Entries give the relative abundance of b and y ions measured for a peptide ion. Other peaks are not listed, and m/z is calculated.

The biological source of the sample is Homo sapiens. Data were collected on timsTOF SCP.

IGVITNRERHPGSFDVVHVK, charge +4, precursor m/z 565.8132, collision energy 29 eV
246.181 82 y_2
383.240 36 y_3
482.309 54 y_4
520.304 38 b_9 2+
581.377 33 y_5
588.833 100 b_10 2+
696.404 12 y_6
939.503 59 b_17 2+

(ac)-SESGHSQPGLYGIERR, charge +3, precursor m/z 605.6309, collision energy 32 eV
453.761 100 y_7 2+
460.263 79 y_3
540.205 58 b_5
594.828 55 y_10 2+
627.237 58 b_6
630.368 67 y_5
638.344 92 y_11 2+
678.315 75 b_13 2+
735.384 44 y_13 2+
755.295 49 b_7
778.900 82 y_14 2+
1022.454 38 b_10

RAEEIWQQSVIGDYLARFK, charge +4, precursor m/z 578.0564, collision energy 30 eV
294.181 24 y_2
357.188 54 b_3
393.201 83 b_6 2+
399.237 81 y_6 2+
450.282 54 y_3
485.261 40 y_8 2+
486.231 83 b_4
521.319 99 y_4
541.803 80 y_9 2+
564.775 81 b_9 2+
591.338 79 y_10 2+
599.315 32 b_5
634.404 46 y_5
634.854 71 y_11 2+
698.883 64 y_12 2+
762.912 75 y_13 2+
785.394 47 b_6
797.467 41 y_6
855.952 100 y_14 2+
912.494 48 y_7
913.453 6 b_7
969.515 54 y_8

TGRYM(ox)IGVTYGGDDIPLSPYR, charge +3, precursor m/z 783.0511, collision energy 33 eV
366.706 100 y_6 2+
398.195 48 b_7 2+
435.235 38 y_3
498.253 51 b_9 2+
522.267 44 y_4
595.296 38 y_11 2+
625.276 42 b_5
635.351 21 y_5
636.806 31 b_12 2+
676.828 21 y_12 2+
694.319 78 b_13 2+
727.352 27 y_13 2+
732.404 72 y_6
738.360 25 b_6
751.833 38 b_14 2+
795.382 15 b_7
808.375 82 b_15 2+
845.488 21 y_7
894.450 32 b_8
913.443 28 b_17 2+
960.515 19 y_8
995.498 13 b_9
1075.542 22 y_9
1132.563 34 y_10
1158.561 28 b_10
1189.585 16 y_11

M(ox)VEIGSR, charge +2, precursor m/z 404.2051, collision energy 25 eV
262.151 43 y_2
319.172 39 y_3
376.154 67 b_3
432.257 38 y_4
561.299 100 y_5
660.367 90 y_6

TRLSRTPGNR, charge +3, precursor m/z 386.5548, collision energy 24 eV
307.690 11 b_5 2+
346.183 12 y_3
358.214 35 b_6 2+
371.240 22 b_3
394.212 13 y_7 2+
435.251 44 b_8 2+
443.236 50 y_4
450.754 100 y_8 2+
458.272 26 b_4
492.273 42 b_9 2+
544.284 25 y_5

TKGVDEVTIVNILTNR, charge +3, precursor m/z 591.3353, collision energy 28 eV
365.714 93 y_6 2+
390.210 81 y_3
415.716 55 b_8 2+
472.258 98 b_9 2+
503.294 100 y_4
521.793 73 b_10 2+
578.814 69 b_11 2+
616.378 74 y_5
630.309 46 b_6
635.356 74 b_12 2+
729.378 69 b_7
730.421 65 y_6
829.489 59 y_7
830.425 55 b_8
942.573 97 y_8
943.509 74 b_9
1042.578 48 b_10
1043.621 35 y_9
1156.621 52 b_11

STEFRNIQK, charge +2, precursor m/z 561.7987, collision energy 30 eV
275.171 33 y_2
388.255 53 y_3
502.298 100 y_4
621.299 69 b_5
658.399 32 y_5
735.342 44 b_6
805.468 80 y_6
848.426 79 b_7
934.510 69 y_7
976.485 60 b_8

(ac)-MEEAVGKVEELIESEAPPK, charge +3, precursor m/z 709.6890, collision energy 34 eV
303.101 46 b_2
341.218 100 y_3
412.255 42 y_4
432.144 40 b_3
435.732 58 y_8 2+
503.181 56 b_4
508.242 72 b_9 2+
541.298 52 y_5
572.763 72 b_10 2+
602.249 50 b_5
628.330 55 y_6
629.305 66 b_11 2+
659.271 76 b_6
734.898 45 y_13 2+
750.369 49 b_13 2+
757.373 42 y_7
763.409 22 y_14 2+
812.943 49 y_15 2+
848.462 45 y_16 2+
870.457 28 y_8
886.434 42 b_8
977.504 38 y_18 2+
983.541 24 y_9
1015.477 46 b_9
1112.583 28 y_10
1144.519 34 b_10

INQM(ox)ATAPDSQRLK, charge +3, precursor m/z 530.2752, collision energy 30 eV
316.198 69 y_5 2+
356.193 44 b_3
416.298 59 y_3
422.238 58 y_7 2+
457.756 100 y_8 2+
503.228 67 b_4
508.280 60 y_9 2+
543.799 57 y_10 2+
544.357 53 y_4
617.316 62 y_11 2+
631.389 75 y_5
681.346 55 y_12 2+
721.856 43 b_13 2+
738.367 59 y_13 2+
746.416 41 y_6
843.468 25 y_7
914.505 39 y_8
1015.553 26 y_9

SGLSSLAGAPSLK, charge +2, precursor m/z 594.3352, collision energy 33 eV
258.145 56 b_3
260.197 57 y_2
345.177 39 b_4
347.229 16 y_3
432.209 32 b_5
444.282 45 y_4
515.319 51 y_5
545.293 20 b_6
572.340 58 y_6
643.377 62 y_7
744.389 12 b_9
756.461 67 y_8
843.493 47 y_9
928.473 42 b_11
930.525 100 y_10